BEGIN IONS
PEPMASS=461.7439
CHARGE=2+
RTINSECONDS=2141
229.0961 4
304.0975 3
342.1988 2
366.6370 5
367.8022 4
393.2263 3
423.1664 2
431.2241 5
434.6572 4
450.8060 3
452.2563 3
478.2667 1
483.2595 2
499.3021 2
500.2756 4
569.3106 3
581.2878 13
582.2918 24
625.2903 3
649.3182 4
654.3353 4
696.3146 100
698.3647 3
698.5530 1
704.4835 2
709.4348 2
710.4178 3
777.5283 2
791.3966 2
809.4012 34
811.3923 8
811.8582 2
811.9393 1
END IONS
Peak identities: 393.2263 y3, 581.2878 y5, 696.3146 y6, 809.4012 y7, 342.1988 b3, 791.3966 y7-H2O, 304.0975 internal-DMG
Interpretation: ILDMGFAR (confidence 0.99)
Molecular formula: C41H67N11O11S | Share of listed intensity explained: 61% | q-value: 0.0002 | Source protein: Cell division protein FtsQ (ftsQ, B8H082) | Species: Caulobacter vibrioides | Neutral mass: 921.473 Da

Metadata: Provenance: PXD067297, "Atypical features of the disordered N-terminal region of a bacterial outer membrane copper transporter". Taxon: Caulobacter vibrioides NA1000. Cleaved with trypsin. Mass spectrometer: timsTOF Pro.